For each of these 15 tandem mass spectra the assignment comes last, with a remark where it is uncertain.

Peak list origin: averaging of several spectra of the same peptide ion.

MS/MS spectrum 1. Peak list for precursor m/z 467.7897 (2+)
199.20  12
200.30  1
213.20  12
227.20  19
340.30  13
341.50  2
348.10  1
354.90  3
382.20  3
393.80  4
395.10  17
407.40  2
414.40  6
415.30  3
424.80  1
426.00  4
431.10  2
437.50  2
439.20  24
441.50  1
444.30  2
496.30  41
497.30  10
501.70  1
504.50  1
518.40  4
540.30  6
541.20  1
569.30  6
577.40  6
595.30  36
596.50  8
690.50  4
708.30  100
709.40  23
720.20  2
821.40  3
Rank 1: IILVTGYR (confidence 0.99)
Modifications: none
From protein: Molybdenum cofactor cytidylyltransferase (mocA, Q46810)
Residues the ladder does not order: G6-R8
Fragment assignments: 199.20 a2, 227.20 b2, 340.30 b3, 395.10 y3, 439.20 b4, 496.30 y4, 497.30 y4 M+1, 540.30 b5, 541.20 b5 M+1, 569.30 a6, 595.30 y5, 708.30 y6, 709.40 y6 M+1, 821.40 y7

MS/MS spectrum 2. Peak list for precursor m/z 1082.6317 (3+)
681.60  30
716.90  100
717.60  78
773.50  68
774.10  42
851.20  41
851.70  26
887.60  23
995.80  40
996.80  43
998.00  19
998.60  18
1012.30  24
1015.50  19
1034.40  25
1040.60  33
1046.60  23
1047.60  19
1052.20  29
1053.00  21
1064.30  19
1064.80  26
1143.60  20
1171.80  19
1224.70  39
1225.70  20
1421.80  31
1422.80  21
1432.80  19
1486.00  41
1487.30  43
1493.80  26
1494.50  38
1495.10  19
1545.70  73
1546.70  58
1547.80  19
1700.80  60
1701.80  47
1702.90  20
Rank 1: MQPGITLRDLVHAIPLYAIKQGLLTVEKK (confidence 0.90)
Modifications: none
From protein: Aconitate hydratase B (acnB, P36683)
Residues the ladder does not order: M1-Q2, P3-D9, L10-V11, P15-A18, G22-L23, L24-V26
Fragment assignments: 681.60 b12++, 716.90 b13++, 717.60 y6, 773.50 b14++, 851.20 y15++, 887.60 y8, 995.80 b18++, 998.60 y9-NH3, 1012.30 b9, 1015.50 y9, 1052.20 b19++ or y19-H2O++, 1143.60 y10, 1224.70 b11, 1225.70 b11 M+1, 1421.80 b26++, 1432.80 b13, 1486.00 b27++, 1493.80 y27++, 1545.70 b14, 1546.70 b14 M+1, 1700.80 y15, 1701.80 y15 M+1

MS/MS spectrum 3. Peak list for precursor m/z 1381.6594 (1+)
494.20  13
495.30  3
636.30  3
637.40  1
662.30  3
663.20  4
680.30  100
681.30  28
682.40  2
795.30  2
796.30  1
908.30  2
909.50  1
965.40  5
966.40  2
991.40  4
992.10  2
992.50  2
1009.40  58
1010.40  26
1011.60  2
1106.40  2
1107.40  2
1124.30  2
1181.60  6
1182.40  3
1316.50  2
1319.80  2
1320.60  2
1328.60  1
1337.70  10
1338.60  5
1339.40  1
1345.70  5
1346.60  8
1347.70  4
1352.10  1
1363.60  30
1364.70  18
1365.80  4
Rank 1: LSGDTLDGETAFR (confidence 0.99)
Modifications: none
From protein: Alanine--tRNA ligase (alaS, P00957)
Residues the ladder does not order: L1-D4, T5-L6, G8-E9, T10-R13
Fragment assignments: 494.20 y4, 495.30 y4 M+1, 680.30 y6, 681.30 y6 M+1, 795.30 y7, 796.30 y7 M+1, 1009.40 y9, 1010.40 y9 M+1, 1363.60 precursor-H2O

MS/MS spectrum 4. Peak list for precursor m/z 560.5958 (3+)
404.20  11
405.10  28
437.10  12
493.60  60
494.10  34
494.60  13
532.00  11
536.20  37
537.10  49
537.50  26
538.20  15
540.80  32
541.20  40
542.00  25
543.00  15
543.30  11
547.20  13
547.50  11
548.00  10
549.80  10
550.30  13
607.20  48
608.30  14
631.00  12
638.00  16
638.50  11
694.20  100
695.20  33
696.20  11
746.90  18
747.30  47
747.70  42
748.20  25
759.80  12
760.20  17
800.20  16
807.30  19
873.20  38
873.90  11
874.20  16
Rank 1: NGTPMSLTALSMGDER (confidence 0.90)
Modifications: none
From protein: Putative electron transfer flavoprotein subunit YgcR (ygcR, Q46908)
Residues the ladder does not order: N1-S6, L7-A9, M12-R16
Fragment assignments: 404.20 y7++, 437.10 b9++, 493.60 b10++, 537.10 b11++, 547.20 y10++, 607.20 y5, 608.30 y5 M+1, 694.20 y6, 695.20 y6 M+1, 807.30 y7, 873.20 b9

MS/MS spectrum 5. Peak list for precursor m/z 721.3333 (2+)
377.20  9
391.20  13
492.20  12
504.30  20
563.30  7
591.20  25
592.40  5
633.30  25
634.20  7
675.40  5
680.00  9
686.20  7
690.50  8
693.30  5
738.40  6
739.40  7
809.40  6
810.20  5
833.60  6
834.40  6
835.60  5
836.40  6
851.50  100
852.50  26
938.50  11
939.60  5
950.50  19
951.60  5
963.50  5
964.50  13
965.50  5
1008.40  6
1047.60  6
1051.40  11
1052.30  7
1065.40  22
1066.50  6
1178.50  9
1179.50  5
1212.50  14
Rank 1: NDFDVFAELSER (confidence 0.99)
Modifications: none
From protein: Biotin sulfoxide reductase (bisC, P20099)
Residues the ladder does not order: N1-D2, S10-R12
Fragment assignments: 377.20 b3, 391.20 y3, 492.20 b4, 504.30 y4, 563.30 a5, 591.20 b5, 633.30 y5, 634.20 y5 M+1, 738.40 b6, 809.40 b7, 851.50 y7, 852.50 y7 M+1, 938.50 b8, 939.60 b8 M+1, 950.50 y8, 951.60 y8 M+1, 1047.60 y9-H2O, 1051.40 b9, 1052.30 b9 M+1, 1065.40 y9, 1066.50 y9 M+1, 1212.50 y10

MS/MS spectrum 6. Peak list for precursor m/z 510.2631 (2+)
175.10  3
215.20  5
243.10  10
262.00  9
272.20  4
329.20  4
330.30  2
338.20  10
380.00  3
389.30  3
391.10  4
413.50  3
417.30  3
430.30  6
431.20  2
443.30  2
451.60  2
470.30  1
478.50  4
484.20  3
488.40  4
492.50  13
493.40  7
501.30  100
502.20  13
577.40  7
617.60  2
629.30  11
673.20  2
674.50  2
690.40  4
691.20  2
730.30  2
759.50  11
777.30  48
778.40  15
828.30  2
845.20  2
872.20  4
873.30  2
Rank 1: LESLM[Oxidation]TGPR (confidence 0.99)
Modifications: oxidation on M5
From protein: (4S)-4-hydroxy-5-phosphonooxypentane-2,3-dione isomerase (lsrG, P64461)
Residues the ladder does not order: L1-E2
Fragment assignments: 175.10 y1, 215.20 a2, 243.10 b2, 272.20 y2, 329.20 y3, 389.30 y7++, 430.30 y4, 431.20 y4 M+1, 443.30 b4, 501.30 precursor-H2O++, 577.40 y5, 690.40 y6, 777.30 y7, 778.40 y7 M+1

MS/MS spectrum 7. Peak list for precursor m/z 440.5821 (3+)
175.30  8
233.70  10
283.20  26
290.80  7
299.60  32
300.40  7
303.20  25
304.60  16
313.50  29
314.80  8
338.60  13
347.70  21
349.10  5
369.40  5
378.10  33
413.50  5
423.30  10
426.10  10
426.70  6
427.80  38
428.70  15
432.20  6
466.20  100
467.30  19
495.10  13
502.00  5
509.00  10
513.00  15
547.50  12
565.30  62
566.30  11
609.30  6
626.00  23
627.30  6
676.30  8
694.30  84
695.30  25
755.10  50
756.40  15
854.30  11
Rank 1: ILAQSIEVYQR (confidence 0.99)
Modifications: none
From protein: Protein translocase subunit SecA (secA, P10408)
Residues the ladder does not order: A3-Q4, Q10-R11
Fragment assignments: 233.70 y3++, 283.20 y4++, 303.20 y2, 304.60 b6-H2O++, 313.50 b6++, 338.60 y5-H2O++, 347.70 y5++, 378.10 b7++, 426.10 b4, 427.80 b8++, 466.20 y3, 467.30 y3 M+1, 495.10 b5-H2O, 509.00 b9++, 513.00 b5, 547.50 y9++, 565.30 y4, 566.30 y4 M+1, 609.30 b6-NH3, 694.30 y5, 695.30 y5 M+1, 755.10 b7, 854.30 b8

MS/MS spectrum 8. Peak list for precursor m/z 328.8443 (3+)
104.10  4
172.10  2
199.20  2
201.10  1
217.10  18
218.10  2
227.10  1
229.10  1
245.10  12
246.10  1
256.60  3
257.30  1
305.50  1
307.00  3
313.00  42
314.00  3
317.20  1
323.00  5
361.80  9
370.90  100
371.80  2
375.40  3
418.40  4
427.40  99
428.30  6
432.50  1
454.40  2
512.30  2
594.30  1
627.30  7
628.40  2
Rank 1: MLIDHVEK (confidence 0.99)
Modifications: none
From protein: Glucose-1-phosphate adenylyltransferase (glgC, P0A6V1)
Residues the ladder does not order: V6-K8
Fragment assignments: 217.10 a2, 245.10 b2, 256.60 y4++, 323.00 precursor-H2O+++, 361.80 y6-H2O++, 370.90 y6++, 375.40 y3, 418.40 y7-H2O++, 427.40 y7++, 512.30 y4, 627.30 y5, 628.40 y5 M+1

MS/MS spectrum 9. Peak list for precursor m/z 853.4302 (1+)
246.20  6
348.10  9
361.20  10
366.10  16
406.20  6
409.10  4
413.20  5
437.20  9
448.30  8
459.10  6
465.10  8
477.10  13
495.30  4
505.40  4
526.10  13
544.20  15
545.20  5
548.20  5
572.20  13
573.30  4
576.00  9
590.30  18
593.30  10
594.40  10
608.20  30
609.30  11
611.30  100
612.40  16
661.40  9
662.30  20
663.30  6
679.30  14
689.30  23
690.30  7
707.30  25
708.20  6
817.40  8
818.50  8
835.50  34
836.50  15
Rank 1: LEYSDVK (confidence 0.99)
Modifications: none
From protein: Fumarate reductase flavoprotein subunit (frdA, P00363)
Residues the ladder does not order: L1-E2
Fragment assignments: 361.20 y3, 448.30 y4, 590.30 b5-H2O, 593.30 y5-H2O, 608.20 b5, 609.30 b5 M+1, 611.30 y5, 612.40 y5 M+1, 679.30 a6, 689.30 b6-H2O, 690.30 b6-H2O M+1, 707.30 b6, 708.20 b6 M+1, 835.50 precursor-H2O

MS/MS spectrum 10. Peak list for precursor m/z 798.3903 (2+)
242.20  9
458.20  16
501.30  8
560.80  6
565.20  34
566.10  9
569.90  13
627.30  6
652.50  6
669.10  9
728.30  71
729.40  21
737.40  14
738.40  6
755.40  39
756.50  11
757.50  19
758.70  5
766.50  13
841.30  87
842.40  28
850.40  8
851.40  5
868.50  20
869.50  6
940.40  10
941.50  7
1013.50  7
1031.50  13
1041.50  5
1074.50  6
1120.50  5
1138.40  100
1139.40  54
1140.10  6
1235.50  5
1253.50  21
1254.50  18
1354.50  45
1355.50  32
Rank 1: LQTDPTVIYGM[Oxidation]GER (confidence 0.99)
Modifications: oxidation on M11
From protein: Endolytic murein transglycosylase (mltG, P28306)
Residues the ladder does not order: L1-Q2, G10-R14
Fragment assignments: 242.20 b2, 458.20 b4, 560.80 y10-H2O++, 565.20 y5, 566.10 y5 M+1, 569.90 y10++, 627.30 y11++, 728.30 y6, 729.40 y6 M+1, 737.40 b7-H2O, 755.40 b7, 756.50 b7 M+1, 841.30 y7, 842.40 y7 M+1, 850.40 b8-H2O, 868.50 b8, 869.50 b8 M+1, 940.40 y8, 941.50 y8 M+1, 1013.50 b9-H2O, 1031.50 b9, 1041.50 y9, 1120.50 y10-H2O, 1138.40 y10, 1139.40 y10 M+1, 1253.50 y11, 1254.50 y11 M+1, 1354.50 y12, 1355.50 y12 M+1

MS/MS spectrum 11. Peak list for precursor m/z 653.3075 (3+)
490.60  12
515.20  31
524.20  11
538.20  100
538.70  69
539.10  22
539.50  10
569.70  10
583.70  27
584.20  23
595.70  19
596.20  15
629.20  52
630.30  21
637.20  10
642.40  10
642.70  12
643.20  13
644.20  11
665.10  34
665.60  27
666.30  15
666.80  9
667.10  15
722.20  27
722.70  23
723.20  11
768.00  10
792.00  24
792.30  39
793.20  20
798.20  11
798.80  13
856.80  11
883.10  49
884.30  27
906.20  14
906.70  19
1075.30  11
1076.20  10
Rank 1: HPFDGITDPWYNPGDVK (confidence 0.99)
Modifications: none
From protein: Hydrogenase-1 large chain (hyaB, P0ACD8)
Residues the ladder does not order: H1-T7, P13-D15
Fragment assignments: 490.60 b9++, 515.20 y5, 538.20 y9++, 583.70 b10++, 595.70 y10++, 629.20 y6, 630.30 y6 M+1, 665.10 b11++, 722.20 b12++ or y13-H2O++, 792.30 y7, 793.20 y7 M+1, 856.80 b15++, 883.10 b8, 906.20 b16++, 1075.30 y9

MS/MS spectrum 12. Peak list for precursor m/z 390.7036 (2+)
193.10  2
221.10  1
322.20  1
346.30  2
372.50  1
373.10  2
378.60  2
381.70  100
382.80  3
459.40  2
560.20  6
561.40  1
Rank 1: GYTLNGR (confidence 0.95)
Modifications: none
From protein: Protein GrpE (grpE, P09372)
Residues the ladder does not order: G1-Y2, L4-R7
Fragment assignments: 381.70 precursor-H2O++, 459.40 y4, 560.20 y5

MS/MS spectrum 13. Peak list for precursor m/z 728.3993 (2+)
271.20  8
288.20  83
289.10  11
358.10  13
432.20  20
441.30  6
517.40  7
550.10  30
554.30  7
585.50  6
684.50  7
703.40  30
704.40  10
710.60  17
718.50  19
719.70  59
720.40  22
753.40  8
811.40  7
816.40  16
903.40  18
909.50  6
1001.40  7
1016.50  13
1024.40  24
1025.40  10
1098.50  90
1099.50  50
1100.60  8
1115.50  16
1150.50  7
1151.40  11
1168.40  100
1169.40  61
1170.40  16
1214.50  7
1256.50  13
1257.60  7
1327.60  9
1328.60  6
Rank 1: KASAPGQISVNDLR (confidence 0.99)
Modifications: none
From protein: 3-dehydroquinate dehydratase (aroD, P05194)
Residues the ladder does not order: G6-Q7, S9-V10, N11-D12, L13-R14
Fragment assignments: 271.20 y2-NH3, 288.20 y2, 358.10 b4, 517.40 y4, 550.10 y10++, 585.50 y11++, 703.40 y6, 704.40 y6 M+1, 719.70 precursor-H2O++, 753.40 b8, 816.40 y7, 1001.40 y9, 1098.50 y10, 1099.50 y10 M+1, 1150.50 b12-H2O, 1151.40 b12-NH3 or y11-H2O, 1168.40 b12, 1256.50 y12, 1257.60 y12 M+1, 1327.60 y13, 1328.60 y13 M+1

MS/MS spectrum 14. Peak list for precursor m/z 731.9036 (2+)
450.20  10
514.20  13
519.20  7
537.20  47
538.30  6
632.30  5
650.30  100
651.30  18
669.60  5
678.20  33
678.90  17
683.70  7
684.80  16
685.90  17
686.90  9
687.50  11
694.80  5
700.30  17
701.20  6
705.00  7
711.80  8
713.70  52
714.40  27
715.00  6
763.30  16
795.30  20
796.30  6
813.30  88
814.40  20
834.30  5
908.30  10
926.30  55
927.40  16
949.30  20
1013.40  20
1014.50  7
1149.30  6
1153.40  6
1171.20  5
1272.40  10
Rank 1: LVTSLDAILSSATTA (confidence 0.99)
Modifications: none
From protein: Transcriptional activator protein LysR (lysR, P03030)
Residues the ladder does not order: L1-T3, S4-L5, S11-T13, T14-A15
Fragment assignments: 450.20 y5, 514.20 b5, 519.20 y6-H2O, 537.20 y6, 538.30 y6 M+1, 632.30 y7-H2O, 650.30 y7, 651.30 y7 M+1, 700.30 b7, 701.20 b7 M+1, 763.30 y8, 795.30 b8-H2O, 796.30 b8-H2O M+1, 813.30 b8, 814.40 b8 M+1, 834.30 y9, 908.30 b9-H2O, 926.30 b9, 927.40 b9 M+1, 949.30 y10, 1013.40 b10, 1014.50 b10 M+1, 1149.30 y12, 1153.40 b12-H2O, 1272.40 b13

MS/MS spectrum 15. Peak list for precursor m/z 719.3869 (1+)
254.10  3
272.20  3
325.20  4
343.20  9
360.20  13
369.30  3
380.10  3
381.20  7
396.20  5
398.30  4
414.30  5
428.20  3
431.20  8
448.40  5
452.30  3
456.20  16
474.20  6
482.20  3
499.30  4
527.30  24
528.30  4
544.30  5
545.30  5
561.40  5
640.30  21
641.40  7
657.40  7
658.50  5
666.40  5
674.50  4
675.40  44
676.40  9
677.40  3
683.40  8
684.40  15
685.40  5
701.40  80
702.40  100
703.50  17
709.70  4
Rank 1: GTLAMAR (confidence 0.50) or GTIAMAR (confidence 0.50)
Mass alone cannot separate the I and L versions.
Fragment assignments for the leading candidate: 343.20 b4, 360.20 y3-NH3, 456.20 b5-H2O, 527.30 b6-H2O, 528.30 b6-H2O M+1, 701.40 precursor-H2O, 702.40 precursor-NH3

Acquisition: The sample derives from Escherichia coli. Fragmented by CID. Fragment m/z values are accurate only to about 0.5.